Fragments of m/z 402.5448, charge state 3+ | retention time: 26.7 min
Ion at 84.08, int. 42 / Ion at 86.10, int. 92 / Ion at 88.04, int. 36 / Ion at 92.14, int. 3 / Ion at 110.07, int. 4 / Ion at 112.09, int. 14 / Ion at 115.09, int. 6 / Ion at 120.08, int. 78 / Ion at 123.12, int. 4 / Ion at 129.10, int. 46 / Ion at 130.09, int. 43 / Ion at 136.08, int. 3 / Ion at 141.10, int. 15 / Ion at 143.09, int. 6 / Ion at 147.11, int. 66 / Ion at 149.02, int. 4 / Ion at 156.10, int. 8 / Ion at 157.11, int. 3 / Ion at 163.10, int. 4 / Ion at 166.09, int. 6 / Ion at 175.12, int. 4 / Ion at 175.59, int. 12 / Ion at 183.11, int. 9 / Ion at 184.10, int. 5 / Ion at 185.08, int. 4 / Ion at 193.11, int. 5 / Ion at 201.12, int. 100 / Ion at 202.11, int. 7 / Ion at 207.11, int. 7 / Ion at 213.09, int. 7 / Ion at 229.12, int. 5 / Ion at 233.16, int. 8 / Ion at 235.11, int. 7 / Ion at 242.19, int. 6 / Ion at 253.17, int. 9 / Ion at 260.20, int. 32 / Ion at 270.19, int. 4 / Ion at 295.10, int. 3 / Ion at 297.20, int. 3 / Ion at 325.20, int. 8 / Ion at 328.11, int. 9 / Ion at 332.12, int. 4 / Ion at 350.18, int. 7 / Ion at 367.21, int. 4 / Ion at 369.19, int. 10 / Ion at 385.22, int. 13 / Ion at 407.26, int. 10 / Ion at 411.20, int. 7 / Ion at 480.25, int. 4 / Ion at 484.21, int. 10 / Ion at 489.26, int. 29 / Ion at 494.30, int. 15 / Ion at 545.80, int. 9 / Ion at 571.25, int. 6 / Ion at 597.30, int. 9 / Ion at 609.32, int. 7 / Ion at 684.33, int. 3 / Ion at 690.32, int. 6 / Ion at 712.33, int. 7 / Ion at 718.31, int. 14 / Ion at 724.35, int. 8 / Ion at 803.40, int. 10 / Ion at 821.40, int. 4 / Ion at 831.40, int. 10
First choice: DLRPDDSFLK
How sure: high
Modifications: none; Formula: C53H84N14O18; Calculated mass: 1204.6088 Da; Explained intensity: 79%; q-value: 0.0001; Species: Roseburia intestinalis; Observed mass: 1204.613 Da; Residues the ladder does not order: none
Peak identities: 84.08 -> immonium K-NH3, 86.10 -> immonium L/I, 88.04 -> a1, 112.09 -> immonium R-NH3, 120.08 -> immonium F, 129.10 -> y1-H2O, 130.09 -> y1-NH3, 147.11 -> y1, 193.11 -> b3 2+, 201.12 -> a2, 207.11 -> internal SF-CO, 213.09 -> internal PD, 229.12 -> b2, 235.11 -> internal SF, 242.19 -> y2-H2O, 260.20 -> y2, 270.19 -> internal LR, 328.11 -> internal PDD, 367.21 -> b3-H2O, 369.19 -> internal RPD, 385.22 -> b3, 407.26 -> y3, 411.20 -> y7 2+, 480.25 -> y8-H2O 2+, 484.21 -> internal RPDD, 489.26 -> y8 2+, 494.30 -> y4, 545.80 -> y9 2+, 597.30 -> b5, 609.32 -> y5, 684.33 -> a6, 712.33 -> b6, 724.35 -> y6, 821.40 -> y7

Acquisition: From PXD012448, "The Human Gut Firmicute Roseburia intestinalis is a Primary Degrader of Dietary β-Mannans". Derived from Roseburia intestinalis L1-82. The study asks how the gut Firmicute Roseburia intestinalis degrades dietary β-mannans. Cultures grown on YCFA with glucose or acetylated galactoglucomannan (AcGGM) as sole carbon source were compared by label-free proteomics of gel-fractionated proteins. Sample details: strain: L1-82; genome: PRJNA30005; medium: YCFA with 0.5% glucose; time: mid-exponential phase. For digestion, trypsin was used. Fragmentation was carried out by HCD, with Q Exactive as the instrument.